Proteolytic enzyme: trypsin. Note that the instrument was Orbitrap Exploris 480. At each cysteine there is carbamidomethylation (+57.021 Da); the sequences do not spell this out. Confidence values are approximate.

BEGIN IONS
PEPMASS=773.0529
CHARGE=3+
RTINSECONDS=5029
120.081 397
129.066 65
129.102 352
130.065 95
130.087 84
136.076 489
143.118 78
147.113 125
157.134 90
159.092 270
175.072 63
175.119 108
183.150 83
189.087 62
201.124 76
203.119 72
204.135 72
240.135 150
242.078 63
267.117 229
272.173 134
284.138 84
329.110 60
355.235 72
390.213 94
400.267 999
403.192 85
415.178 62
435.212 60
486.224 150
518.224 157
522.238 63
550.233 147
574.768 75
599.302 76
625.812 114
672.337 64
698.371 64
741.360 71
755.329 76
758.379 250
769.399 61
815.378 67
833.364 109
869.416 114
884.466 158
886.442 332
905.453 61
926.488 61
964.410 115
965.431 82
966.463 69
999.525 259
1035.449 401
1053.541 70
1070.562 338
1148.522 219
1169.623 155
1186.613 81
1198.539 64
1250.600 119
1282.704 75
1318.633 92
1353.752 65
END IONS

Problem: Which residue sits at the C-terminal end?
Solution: The residue is lysine (K).

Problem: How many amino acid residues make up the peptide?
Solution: The peptide has 19 residues.

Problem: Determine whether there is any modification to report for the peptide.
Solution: Yes, this peptide carries cyclisation to pyroglutamate on the N-terminus and oxidation on M3.

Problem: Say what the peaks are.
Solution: 400.267 [y3], 136.076 [imm Y], 1035.449 [b8], 129.102 [y1-H2O], 1070.562 [y9], 886.442 [y7], 159.092 [imm W], 999.525 [y8], 758.379 [y6], 1148.522 [b9], 884.466 [y15++], 518.224 [b8++], 1169.623 [y10], 240.135 [b2], 550.233 [b4], 147.113 [y1], 964.410 [b7], 869.416 [y7-NH3], 833.364 [b6], 1318.633 [b11], 130.087 [y1-NH3], 284.138 [internal PW], 599.302 [internal PWMAL], 1282.704 [y11], 574.768 [b9++], 355.235 [internal ALVA], 741.360 [y6-NH3], 1053.541 [y9-NH3], 1353.752 [y12], 698.371 [internal PWMALV], 522.238 [a4], 415.178 [internal PWM], 435.212 [y7-NH3++]

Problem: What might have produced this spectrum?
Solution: {"[Gln->pyro-Glu]-QKM[Oxidation]YPWMALVAIQNEDPRK": "99%"}

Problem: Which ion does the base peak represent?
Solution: The m/z 400.267 peak is y3, meaning the last 3 residues (PRK), charge 1+.

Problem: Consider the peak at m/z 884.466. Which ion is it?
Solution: m/z 884.466 is due to y15++, that is, the last 15 residues (PWMALVAIQNEDPRK), charge 2+.

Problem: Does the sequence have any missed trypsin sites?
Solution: Missed after K2 and R18; count 2.